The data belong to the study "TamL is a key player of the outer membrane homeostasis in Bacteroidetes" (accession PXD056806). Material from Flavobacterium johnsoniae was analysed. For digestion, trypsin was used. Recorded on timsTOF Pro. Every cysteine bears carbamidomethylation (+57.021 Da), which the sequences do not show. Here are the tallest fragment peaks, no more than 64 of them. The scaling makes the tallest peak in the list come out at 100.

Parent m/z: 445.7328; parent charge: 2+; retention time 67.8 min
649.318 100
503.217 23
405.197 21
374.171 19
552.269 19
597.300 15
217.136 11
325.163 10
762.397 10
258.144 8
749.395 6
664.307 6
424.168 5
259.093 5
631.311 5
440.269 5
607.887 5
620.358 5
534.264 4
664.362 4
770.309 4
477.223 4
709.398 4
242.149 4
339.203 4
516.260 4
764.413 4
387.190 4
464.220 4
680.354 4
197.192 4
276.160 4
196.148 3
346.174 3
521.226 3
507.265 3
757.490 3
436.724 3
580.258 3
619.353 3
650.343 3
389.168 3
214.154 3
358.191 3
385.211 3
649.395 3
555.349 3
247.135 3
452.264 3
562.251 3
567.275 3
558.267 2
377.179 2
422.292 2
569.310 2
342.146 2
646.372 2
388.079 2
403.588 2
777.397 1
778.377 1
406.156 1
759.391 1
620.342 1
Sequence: QLPFEEK (confidence 98%)
Molecular formula: C41H63N9O13
Calculated monoisotopic mass: 889.4545 Da
Precursor mass error: -3.9 ppm
Explained intensity: 63%
Bond coverage: 5 of 6
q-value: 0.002
Residues whose order the peaks leave open: E6-K7
Peak labels:
- y2, 276.160
- y3, 405.197
- y4, 552.269
- y5, 649.318
- y5++, 325.163
- y6, 762.397
- b2, 242.149
- b3, 339.203
- y2-H2O, 258.144
- y3-H2O, 387.190
- y4-H2O, 534.264
- y5-H2O, 631.311
- b5-H2O, 597.300
- a2, 214.154
- precursor-H2O++, 436.724
- internal EE, 259.093
- internal PFE, 374.171
- internal PFEE, 503.217